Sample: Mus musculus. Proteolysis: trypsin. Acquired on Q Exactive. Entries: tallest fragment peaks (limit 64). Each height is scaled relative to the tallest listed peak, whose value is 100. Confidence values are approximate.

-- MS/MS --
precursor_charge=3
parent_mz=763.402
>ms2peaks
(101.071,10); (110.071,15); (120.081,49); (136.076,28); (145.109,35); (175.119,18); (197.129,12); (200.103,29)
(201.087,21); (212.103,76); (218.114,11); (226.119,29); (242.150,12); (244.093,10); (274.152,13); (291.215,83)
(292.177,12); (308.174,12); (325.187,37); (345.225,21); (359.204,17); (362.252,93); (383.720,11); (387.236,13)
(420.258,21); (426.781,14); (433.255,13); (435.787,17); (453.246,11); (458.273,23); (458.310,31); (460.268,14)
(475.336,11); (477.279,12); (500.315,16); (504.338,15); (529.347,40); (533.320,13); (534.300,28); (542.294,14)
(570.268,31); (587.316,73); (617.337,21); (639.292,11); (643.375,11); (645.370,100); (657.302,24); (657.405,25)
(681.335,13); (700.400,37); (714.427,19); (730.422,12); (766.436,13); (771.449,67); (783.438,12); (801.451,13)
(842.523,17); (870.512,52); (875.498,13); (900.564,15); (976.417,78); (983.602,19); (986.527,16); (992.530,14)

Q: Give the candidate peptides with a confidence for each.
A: [+144.1021]-ELAELTGQIGFDPQPQEK[+144.1021]
Confidence: 0.99
Next best: none

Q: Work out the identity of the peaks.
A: 645.370: y4, 291.215: y1, 587.316: b4, 120.081: imm(F), 700.400: b5, 145.109: tag ion, 458.273: b3, 420.258: y2, 986.527: b8, 801.451: b6, 387.236: b2, 274.152: b1, 783.438: b6-18, 101.071: imm(Q)

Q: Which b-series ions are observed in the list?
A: b1, b2, b3, b4, b5, b6 and b8.

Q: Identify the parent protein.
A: Sperm-associated microtubule inner protein 4 (Spmip4, Q9D5Y0), residues 303 to 320.

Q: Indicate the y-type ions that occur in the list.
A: y1, y2 and y4.

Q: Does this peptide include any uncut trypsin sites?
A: Missed sites: 0.